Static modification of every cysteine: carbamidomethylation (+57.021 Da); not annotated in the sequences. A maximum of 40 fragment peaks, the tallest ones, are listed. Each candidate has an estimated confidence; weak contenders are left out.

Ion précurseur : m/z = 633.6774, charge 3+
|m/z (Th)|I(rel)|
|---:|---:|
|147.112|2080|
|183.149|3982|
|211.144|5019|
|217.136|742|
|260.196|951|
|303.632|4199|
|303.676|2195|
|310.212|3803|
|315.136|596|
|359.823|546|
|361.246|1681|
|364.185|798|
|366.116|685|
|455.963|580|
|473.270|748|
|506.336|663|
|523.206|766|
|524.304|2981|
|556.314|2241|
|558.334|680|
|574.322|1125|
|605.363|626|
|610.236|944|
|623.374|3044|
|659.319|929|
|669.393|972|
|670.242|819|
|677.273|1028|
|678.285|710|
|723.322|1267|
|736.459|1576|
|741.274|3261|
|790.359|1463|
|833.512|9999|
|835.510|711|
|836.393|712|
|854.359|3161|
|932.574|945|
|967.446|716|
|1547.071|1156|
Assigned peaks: y1 at 147.112, internal PL-CO at 183.149, internal PL at 211.144, a2 at 217.136, y2 at 260.196, y5-NH3^2 at 303.676, internal LVP at 310.212, y3 at 361.246, internal VYT at 364.185, internal M(+15.99)M(+15.99)A at 366.116, b4 at 523.206, y4 at 524.304, internal PLVYT at 574.322, y5-H2O at 605.363, y5 at 623.374, b5 at 670.242, y6 at 736.459, b6 at 741.274, b7-CH4SO at 790.359, y7 at 833.512, b7 at 854.359, y8 at 932.574, b8 at 967.446
Best hit: MLMM(+15.99)M(+15.99)ALLVPLVYTIK (prob. 35%); alternatively MLM(+15.99)MM(+15.99)ALLVPLVYTIK (prob. 35%); alternatively M(+15.99)LMMM(+15.99)ALLVPLVYTIK (prob. 20%); alternatively MLM(+15.99)M(+15.99)MALLVPLVYTIK (prob. 5%)
Too few site-determining ions to place the modification firmly.
Source protein: Cytochrome c1, heme protein, mitochondrial (CYC1, P08574)
Protein's organism: Homo sapiens
Precursor neutral mass: 1898.010 Da

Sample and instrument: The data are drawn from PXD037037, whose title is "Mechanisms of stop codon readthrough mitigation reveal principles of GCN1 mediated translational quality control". The study's record names Caenorhabditis elegans and Homo sapiens. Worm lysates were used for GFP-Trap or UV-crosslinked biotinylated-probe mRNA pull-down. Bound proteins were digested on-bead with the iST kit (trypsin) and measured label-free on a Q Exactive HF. The proteins were cleaved with trypsin. Spectra were acquired by HCD fragmentation; the instrument was Q Exactive HF.